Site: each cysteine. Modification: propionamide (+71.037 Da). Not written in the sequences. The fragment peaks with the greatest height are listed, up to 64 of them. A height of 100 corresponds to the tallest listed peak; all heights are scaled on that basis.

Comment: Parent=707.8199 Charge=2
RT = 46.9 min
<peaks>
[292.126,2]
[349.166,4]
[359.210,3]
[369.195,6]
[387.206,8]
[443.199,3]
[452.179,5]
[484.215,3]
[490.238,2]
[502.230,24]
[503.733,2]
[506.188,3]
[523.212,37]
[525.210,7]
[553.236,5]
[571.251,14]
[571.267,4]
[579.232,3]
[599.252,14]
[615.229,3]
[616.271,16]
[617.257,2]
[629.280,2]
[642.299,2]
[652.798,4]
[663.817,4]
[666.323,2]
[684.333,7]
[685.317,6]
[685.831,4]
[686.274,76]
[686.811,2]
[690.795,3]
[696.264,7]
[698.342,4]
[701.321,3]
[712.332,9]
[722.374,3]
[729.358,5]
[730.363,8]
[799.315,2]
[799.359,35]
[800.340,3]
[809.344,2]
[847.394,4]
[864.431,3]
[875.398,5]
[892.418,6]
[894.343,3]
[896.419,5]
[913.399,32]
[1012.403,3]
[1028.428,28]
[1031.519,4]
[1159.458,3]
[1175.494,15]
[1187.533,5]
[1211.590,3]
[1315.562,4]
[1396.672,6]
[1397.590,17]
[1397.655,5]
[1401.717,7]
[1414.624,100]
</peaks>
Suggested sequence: (pyro)-QKFDNLYCCR - 99%
Elemental formula: C61H91N17O18S2; Mass error: +5.9 ppm; Cleavages seen: 7 of 9; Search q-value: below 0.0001; Observed mass: 1413.625 Da; Order not fixed by the main ion series: Q1-K2, C9-R10
Matched peaks: y2 (349.17), a3 (359.21), b3-H2O (369.20), b3 (387.21), b4-H2O (484.22), b4 (502.23), y3-NH3 (506.19), y3 (523.21), b5-NH3 (599.25), b5 (616.27), y4 (686.27), b6-NH3 (712.33), b6 (729.36), y5 (799.36), b7-NH3 (875.40), b7 (892.42), y6 (913.40), y7 (1028.43), y8 (1175.49), precursor (1414.62)

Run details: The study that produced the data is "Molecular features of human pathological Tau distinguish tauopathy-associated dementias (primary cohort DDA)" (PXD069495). Sample source (organism): Homo sapiens. Sample conditions: material: cerebral cortex; clinical group: Alzheimer disease; extract: sarkosyl-insoluble fraction. The proteins underwent trypsin digestion. Run on timsTOF Pro.